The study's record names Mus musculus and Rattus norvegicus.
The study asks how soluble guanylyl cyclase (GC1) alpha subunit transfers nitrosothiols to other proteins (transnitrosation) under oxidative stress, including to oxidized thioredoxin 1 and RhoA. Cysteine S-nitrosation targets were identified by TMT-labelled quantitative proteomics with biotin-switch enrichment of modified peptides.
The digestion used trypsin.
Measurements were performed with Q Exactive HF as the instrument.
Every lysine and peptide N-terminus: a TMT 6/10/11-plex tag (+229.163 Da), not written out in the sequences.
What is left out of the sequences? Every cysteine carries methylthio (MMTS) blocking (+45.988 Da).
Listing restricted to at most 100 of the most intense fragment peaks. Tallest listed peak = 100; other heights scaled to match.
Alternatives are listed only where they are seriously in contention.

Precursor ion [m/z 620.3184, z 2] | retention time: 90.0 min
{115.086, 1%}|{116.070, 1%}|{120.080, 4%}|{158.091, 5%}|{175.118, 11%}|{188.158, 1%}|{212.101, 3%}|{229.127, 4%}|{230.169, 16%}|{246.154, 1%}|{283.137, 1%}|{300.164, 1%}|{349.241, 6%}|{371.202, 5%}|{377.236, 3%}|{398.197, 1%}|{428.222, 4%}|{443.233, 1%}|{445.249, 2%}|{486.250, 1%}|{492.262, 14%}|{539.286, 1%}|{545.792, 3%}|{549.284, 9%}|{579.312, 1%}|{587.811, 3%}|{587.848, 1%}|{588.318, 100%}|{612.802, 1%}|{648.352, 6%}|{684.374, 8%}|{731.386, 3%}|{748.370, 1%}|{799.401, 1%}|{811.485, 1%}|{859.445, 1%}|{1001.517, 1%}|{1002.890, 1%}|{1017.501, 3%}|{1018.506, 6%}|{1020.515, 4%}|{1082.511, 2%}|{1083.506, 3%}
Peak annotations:
- y1, 175.118
- y2, 246.154
- y4, 445.249
- y7, 748.370
- b1, 377.236
- b2, 492.262
- b3, 549.284
- b4, 648.352
- y1-NH3, 158.091
- y2-NH3, 229.127
- y3-NH3, 300.164
- y4-NH3, 428.222
- y7-CH4SO, 684.374
- y8-CH4SO, 799.401
- b5-CH4SO, 731.386
- b6-CH4SO, 859.445
- b8-CH4SO, 1001.517
- a1, 349.241
- parent-CH4SO 2+, 588.318
- imm(F), 120.080
- tag ion, 230.169
Candidate: FDGVM(ox)QAAR, almost certain, 99%
Monoisotopic mass: 1238.6280 Da; Explained intensity: 81%; Bonds covered: 7 of 8; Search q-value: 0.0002; Source protein: Hydroxymethylglutaryl-CoA lyase, mitochondrial (Hmgcl, P97519)